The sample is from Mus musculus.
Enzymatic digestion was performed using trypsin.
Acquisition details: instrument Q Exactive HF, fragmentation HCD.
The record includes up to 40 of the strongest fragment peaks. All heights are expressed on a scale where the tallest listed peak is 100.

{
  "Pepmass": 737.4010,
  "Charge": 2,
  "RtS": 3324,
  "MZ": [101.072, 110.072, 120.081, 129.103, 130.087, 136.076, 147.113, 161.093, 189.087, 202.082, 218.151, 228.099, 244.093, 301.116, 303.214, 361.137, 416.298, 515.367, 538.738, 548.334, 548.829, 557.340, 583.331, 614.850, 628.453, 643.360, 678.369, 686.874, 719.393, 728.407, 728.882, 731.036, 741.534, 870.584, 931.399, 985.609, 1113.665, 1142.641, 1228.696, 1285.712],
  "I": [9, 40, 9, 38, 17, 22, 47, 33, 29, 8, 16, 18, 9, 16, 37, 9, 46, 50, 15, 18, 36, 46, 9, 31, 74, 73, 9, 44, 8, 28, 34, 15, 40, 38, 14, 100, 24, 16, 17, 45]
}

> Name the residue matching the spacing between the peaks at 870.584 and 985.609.
The gap comes to 115.025. The residue that fits is aspartate (D), residue mass 115.027.

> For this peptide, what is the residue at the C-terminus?
K, lysine.

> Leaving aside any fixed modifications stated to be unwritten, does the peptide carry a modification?
Yes. The peptide carries the following: deamidation on N4.

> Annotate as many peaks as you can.
y1 = 147.113 | y2 = 303.214 | y3 = 416.298 | y4 = 515.367 | y5 = 628.453 | y6 = 741.534 | y7 = 870.584 | y8 = 985.609 | y9 = 1113.665 | y9++ = 557.340 | y10 = 1228.696 | y10++ = 614.850 | y11 = 1285.712 | y11++ = 643.360 | y12++ = 686.874 | b2 = 189.087 | b4 = 361.137 | y1-H2O = 129.103 | y1-NH3 = 130.087 | y9-H2O++ = 548.334 | y9-NH3++ = 548.829 | y12-NH3++ = 678.369 | b3-H2O = 228.099 | a2 = 161.093 | p-NH3++ = 728.882 | int. N[Deamidated]Q = 244.093 | int. GN[Deamidated]Q = 301.116 | Q immonium = 101.072

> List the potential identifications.
TSGN[Deamidated]QDEILVIRK
Estimated confidence: very strong, 99%